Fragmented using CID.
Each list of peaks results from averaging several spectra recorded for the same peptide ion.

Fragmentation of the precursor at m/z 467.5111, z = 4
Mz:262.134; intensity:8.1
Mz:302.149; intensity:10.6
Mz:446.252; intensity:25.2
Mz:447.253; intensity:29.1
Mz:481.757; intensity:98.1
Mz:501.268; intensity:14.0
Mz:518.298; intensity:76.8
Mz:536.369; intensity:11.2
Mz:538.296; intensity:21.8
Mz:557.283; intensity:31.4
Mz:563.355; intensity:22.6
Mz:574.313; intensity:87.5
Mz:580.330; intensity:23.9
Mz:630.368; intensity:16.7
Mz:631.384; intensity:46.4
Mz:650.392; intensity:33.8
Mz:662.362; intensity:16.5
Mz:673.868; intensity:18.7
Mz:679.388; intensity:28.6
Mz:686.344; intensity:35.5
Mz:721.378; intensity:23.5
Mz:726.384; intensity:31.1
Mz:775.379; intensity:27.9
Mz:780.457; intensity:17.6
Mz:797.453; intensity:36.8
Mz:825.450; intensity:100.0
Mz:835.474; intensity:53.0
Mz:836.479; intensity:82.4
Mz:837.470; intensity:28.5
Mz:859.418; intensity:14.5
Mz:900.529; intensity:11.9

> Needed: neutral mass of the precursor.
1866.015 Da, which is the difference m/z − 1.00728 multiplied by 4.

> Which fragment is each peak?
y2 262.134
y4 446.252
b8(2+) 481.757
b9(2+) 538.296
y5-NH3 557.283
y5 574.313
int(PLVHLA) 631.384
y6 721.378
b6 726.384
y7-NH3 775.379
a7 797.453
b7 825.450

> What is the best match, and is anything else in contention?
1. FDRPPLVHLAFQALDK: 0.99